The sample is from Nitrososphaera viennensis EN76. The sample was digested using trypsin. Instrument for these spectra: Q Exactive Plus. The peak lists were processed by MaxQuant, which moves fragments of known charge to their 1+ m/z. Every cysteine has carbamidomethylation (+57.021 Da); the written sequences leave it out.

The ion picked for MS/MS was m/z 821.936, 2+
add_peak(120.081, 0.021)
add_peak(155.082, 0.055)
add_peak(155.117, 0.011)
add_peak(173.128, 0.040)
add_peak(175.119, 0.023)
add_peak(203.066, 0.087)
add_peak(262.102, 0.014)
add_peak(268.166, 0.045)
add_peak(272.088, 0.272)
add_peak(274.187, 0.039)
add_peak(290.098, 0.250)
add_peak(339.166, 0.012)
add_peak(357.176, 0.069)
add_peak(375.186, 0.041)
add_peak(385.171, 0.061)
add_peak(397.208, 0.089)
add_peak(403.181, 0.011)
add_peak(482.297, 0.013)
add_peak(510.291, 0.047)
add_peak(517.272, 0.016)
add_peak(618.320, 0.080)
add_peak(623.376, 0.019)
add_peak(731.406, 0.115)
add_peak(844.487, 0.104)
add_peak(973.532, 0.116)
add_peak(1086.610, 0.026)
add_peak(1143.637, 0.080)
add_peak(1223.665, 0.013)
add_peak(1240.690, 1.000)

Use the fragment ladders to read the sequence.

Precursor at m/z 821.936 and 2+, hence neutral mass 1641.857 Da.

Here is the y series, read from the C-terminus and starting from water plus a proton (19.018):
y1 175.119: +156.101 = R
y2 274.187: +99.068 = V
y4 517.272: +243.085 = a gap that may be D + Q, or E + N, or G + W (this step gives no order)
y5 618.320: +101.048 = T
y6 731.406: +113.086 = L/I
y7 844.487: +113.081 = L/I
y8 973.532: +129.045 = E
y9 1086.610: +113.078 = L/I
y10 1143.637: +57.027 = G
y11 1240.690: +97.053 = P
From: last y ion; to: whole peptide (MH+); difference: 402.17 = an unresolved gap

The b-ion series, read from the N-terminus, with a start of 1.007 (one proton):
b2 203.066: +202.059 = a gap that may be A + M, or D + S (this step gives no order)
b3 290.098: +87.032 = S
b4 403.181: +113.083 = L/I

What the steps support is [202.059]SLPGLELLT[243.085]VR; they leave the rest open. Mass does not tell L from I, so L stands for either.

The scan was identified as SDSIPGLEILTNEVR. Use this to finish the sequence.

202.059 Da is SD, whose residues add up to 202.059.
243.085 Da is NE, whose residues add up to 243.086.
Calculated mass 1641.857 Da; observed 1641.857 Da.

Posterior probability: 99%
What each peak is: 155.082 is internal-PG, 175.119 is y1, 203.066 is b2, 262.102 is a3, 268.166 is internal-IPG, 272.088 is b3-H2O, 274.187 is y2, 290.098 is b3, 375.186 is a4, 385.171 is b4-H2O, 397.208 is internal-PGLE, 403.181 is b4, 510.291 is internal-PGLEI, 517.272 is y4, 618.320 is y5, 623.376 is internal-PGLEIL, 731.406 is y6, 844.487 is y7, 973.532 is y8, 1086.610 is y9, 1143.637 is y10, 1223.665 is y11-NH3, 1240.690 is y11